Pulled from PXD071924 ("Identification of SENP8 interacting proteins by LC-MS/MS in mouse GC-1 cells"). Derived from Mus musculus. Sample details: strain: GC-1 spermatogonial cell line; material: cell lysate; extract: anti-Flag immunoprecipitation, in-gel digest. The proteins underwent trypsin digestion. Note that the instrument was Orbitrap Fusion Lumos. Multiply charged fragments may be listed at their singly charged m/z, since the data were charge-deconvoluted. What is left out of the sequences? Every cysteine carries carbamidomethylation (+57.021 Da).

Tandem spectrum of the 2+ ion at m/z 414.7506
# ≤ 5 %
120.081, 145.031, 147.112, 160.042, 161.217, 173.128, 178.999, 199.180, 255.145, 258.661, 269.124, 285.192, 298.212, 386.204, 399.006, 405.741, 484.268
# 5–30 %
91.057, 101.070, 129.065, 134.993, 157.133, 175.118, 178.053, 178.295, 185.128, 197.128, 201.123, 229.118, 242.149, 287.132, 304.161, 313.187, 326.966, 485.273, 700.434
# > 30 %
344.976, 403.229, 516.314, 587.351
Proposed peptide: IQALEVR
Posterior probability: 50%
Other candidates: QLALQQK [5%]
Peak identities for the first candidate: immonium Q (101.070) | internal AL-CO (157.133) | y1 (175.118) | internal AL (185.128) | internal EV-CO (201.123) | internal EV (229.118) | b2 (242.149) | y4 2+ (258.661) | a3 (285.192) | b3 (313.187) | y3-NH3 (386.204) | y3 (403.229) | p-H2O 2+ (405.741) | y4 (516.314) | y5 (587.351)